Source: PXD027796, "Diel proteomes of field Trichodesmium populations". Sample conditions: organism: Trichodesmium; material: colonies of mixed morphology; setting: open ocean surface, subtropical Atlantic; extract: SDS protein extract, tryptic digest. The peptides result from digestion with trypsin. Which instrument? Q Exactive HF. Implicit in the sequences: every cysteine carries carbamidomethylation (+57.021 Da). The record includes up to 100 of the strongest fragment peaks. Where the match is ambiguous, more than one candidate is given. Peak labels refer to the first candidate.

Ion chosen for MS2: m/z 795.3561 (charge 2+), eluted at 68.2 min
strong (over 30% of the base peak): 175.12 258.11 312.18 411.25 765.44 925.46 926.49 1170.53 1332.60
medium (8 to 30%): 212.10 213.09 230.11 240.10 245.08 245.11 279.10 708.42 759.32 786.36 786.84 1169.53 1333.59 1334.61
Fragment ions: 765.44 (y7); 312.18 (y2); 175.12 (y1); 411.25 (y3); 925.46 (y8); 1332.60 (y11); 258.11 (b2); 1170.53 (y10+i); 245.08 (DE internal); 708.42 (y6); 1169.53 (y10); 786.84 (p-17(2+)); 240.10 (b2-18); 230.11 (a2); 786.36 (p-18(2+)); 279.10 (YD internal)
Best match: QEYDECGPSIVHR
ID confidence: firm
Chemical formula: C66H100N20O24S
Mass error: +2.3 ppm
Matched intensity: 82%
Measured neutral mass: 1588.698 Da
Residues the ladder does not order: Q1-E2, D4-E5, P8-I10